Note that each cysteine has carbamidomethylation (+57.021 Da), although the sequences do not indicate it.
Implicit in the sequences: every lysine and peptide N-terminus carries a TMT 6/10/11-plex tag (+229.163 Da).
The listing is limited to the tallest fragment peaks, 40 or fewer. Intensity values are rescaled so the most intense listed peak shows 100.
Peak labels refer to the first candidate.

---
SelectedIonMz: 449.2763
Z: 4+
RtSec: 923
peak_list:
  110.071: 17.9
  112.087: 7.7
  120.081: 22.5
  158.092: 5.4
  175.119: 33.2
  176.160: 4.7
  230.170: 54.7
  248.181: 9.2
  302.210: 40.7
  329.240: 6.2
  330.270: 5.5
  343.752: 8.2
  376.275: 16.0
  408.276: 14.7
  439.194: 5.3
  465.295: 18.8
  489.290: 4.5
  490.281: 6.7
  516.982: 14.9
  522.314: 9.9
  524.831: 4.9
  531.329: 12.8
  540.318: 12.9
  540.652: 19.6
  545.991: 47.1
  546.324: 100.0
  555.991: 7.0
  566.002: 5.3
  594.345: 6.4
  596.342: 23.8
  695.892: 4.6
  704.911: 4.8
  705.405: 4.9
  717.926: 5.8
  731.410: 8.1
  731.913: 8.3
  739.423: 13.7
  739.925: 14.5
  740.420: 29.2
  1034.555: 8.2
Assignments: 175.119 [y1 +R], 302.210 [y3 2+ +KA], 490.281 [y6 2+ +NFD], 489.290 [y8 3+ +KE], 329.240 [b1 +V], 343.752 [b2 2+ +K], 408.276 [b3 2+ +E], 465.295 [b4 2+ +N], 596.342 [b6 2+ +FD], 516.982 [b7 3+ +K], 158.092 [y1-NH3], 112.087 [imm(R-NH3)], 120.081 [imm(F)], 230.170 [cleaved tag]
Match: VKENFDKAR 99%
Formula: C72[13C]12H139N18[15N]3O21
Calculated mass: 1793.0768 Da
Share of listed intensity explained: 40%
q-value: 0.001
Protein: Retinol-binding protein 4 (RBP4, P02753)
Residues: 29-37
Taxon: Homo sapiens

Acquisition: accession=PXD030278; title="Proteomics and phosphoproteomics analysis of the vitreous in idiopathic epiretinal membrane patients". Sample species: Homo sapiens. The enzyme used for digestion was trypsin. Measured on Orbitrap Exploris 480 (HCD).